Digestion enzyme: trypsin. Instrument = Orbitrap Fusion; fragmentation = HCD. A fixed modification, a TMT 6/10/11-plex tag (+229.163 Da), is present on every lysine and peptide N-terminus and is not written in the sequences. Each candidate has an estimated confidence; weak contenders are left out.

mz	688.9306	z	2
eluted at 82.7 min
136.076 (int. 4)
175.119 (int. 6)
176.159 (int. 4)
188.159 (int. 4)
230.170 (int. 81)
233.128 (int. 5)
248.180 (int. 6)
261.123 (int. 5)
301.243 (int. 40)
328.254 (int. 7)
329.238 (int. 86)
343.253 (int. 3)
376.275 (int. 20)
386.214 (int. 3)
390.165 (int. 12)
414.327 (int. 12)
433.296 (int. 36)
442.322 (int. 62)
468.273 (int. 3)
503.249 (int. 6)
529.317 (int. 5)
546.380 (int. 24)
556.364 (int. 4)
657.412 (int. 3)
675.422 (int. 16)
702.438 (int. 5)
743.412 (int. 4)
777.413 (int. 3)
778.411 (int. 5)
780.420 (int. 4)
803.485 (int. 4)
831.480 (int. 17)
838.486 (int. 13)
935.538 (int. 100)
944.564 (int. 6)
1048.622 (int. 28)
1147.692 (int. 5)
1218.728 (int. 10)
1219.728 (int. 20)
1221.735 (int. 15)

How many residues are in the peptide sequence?
8 residues long.

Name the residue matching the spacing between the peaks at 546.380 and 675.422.
The two peaks differ by 129.042; this matches glutamate (E), residue mass 129.043.

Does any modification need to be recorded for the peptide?
No modifications to list.

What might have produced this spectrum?
VLPYEIGK
Posterior probability: 99%
Competing matches: none

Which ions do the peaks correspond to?
935.54 -> y6 | 329.24 -> b1 | 230.17 -> tag ion | 442.32 -> b2 | 301.24 -> a1 | 433.30 -> y2 | 1048.62 -> y7 | 546.38 -> y3 | 376.28 -> y1 | 831.48 -> b5 | 675.42 -> y4 | 838.49 -> y5 | 414.33 -> a2 | 390.17 -> int PYE | 944.56 -> b6 | 503.25 -> int LPYE | 233.13 -> int PY-CO | 261.12 -> int PY | 702.44 -> b4 | 803.49 -> a5 | 136.08 -> Y immonium | 657.41 -> y4-H2O | 468.27 -> y6++